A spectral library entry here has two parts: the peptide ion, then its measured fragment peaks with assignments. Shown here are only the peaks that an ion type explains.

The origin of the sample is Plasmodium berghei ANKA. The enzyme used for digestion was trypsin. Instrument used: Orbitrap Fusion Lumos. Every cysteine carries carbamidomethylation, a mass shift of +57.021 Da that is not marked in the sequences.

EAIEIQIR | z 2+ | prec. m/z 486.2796
    101.071/2 <immonium Q>
    102.055/11 <a1>
    157.134/3 <int AI-CO>
    158.093/3 <y1-NH3>
    173.092/20 <a2>
    175.119/19 <y1>
    183.077/12 <b2-H2O>
    185.129/2 <int AI>
    201.087/25 <b2>
    215.139/10 <int IE-CO>
    225.124/3 <int IE-H2O>
    242.150/3 <int IQ>
    243.134/17 <int IE>
    271.177/4 <y2-NH3>
    288.203/13 <y2>
    296.161/14 <b3-H2O>
    314.171/3 <b3>
    353.183/4 <int EIQ-H2O>
    371.194/3 <int EIQ>
    398.253/3 <y3-H2O>
    399.236/5 <y3-NH3>
    416.263/34 <y3>
    425.204/5 <b4-H2O>
    484.276/1 <int IEIQ>
    512.320/2 <y4-NH3>
    529.347/70 <y4>
    640.380/17 <y5-H2O>
    658.390/100 <y5>
    771.475/31 <y6>
    842.511/4 <y7>
Assignment confidence: confident, 99%

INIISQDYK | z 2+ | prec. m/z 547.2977
    129.102/8 <y1-H2O>
    136.075/5 <immonium Y>
    147.113/7 <y1>
    200.140/14 <a2>
    211.108/15 <b2-NH3>
    228.135/100 <b2>
    310.177/26 <y2>
    324.192/10 <b3-NH3>
    331.125/15 <int SQD>
    341.220/20 <b3>
    425.204/13 <y3>
    640.296/79 <y5>
    753.380/49 <y6>
    866.463/41 <y7>
    980.506/21 <y8>
Assignment confidence: confident, 99%

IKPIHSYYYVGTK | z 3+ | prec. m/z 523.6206
    136.076/24 <immonium Y>
    147.113/20 <y1>
    242.187/13 <b2>
    248.161/11 <y2>
    305.183/32 <y3>
    348.204/30 <int PIH>
    404.251/22 <y4>
    550.266/30 <y9-H2O++>
    550.768/33 <y9-H2O++ iso1>
    559.271/100 <y9++>
    567.316/26 <y5>
    615.814/11 <y10++>
    655.334/24 <y11-H2O++>
    664.340/71 <y11++>
    728.386/23 <y12++>
    730.378/21 <y6>
    893.444/23 <y7>
    980.474/82 <y8>
    1099.518/10 <y9-H2O>
    1117.534/44 <y9>
Assignment confidence: confident, 99%

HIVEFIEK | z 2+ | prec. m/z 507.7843
    102.055/14 <immonium E>
    110.071/94 <immonium H>
    120.081/24 <immonium F>
    129.102/35 <y1-H2O>
    130.087/23 <y1-NH3>
    147.113/41 <y1>
    185.166/5 <int IV-CO>
    213.160/5 <int IV>
    223.156/100 <a2>
    229.119/15 <int VE>
    240.135/12 <b4++>
    251.151/59 <b2>
    258.146/35 <y2-H2O>
    276.156/33 <y2>
    332.209/8 <b3-H2O>
    342.203/9 <int IVE>
    350.221/7 <b3>
    376.187/18 <int VEF>
    389.240/8 <y3>
    479.263/20 <b4>
    489.272/15 <int IVEF>
    536.309/14 <y4>
    598.340/7 <a5>
    626.332/50 <b5>
    665.353/9 <y5>
    739.415/15 <b6>
    764.421/67 <y6>
    877.505/32 <y7>
Assignment confidence: confident, 99%

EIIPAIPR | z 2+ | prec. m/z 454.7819
    102.055/2 <a1>
    169.097/8 <int PA>
    175.119/4 <y1>
    215.139/39 <a2>
    225.124/4 <b2-H2O>
    243.134/32 <b2>
    255.146/9 <y2-NH3>
    272.172/9 <y2>
    277.177/32 <y5++>
    385.258/5 <y3>
    536.321/4 <y5-NH3>
    553.347/100 <y5>
    666.432/13 <y6>
Assignment confidence: confident, 99%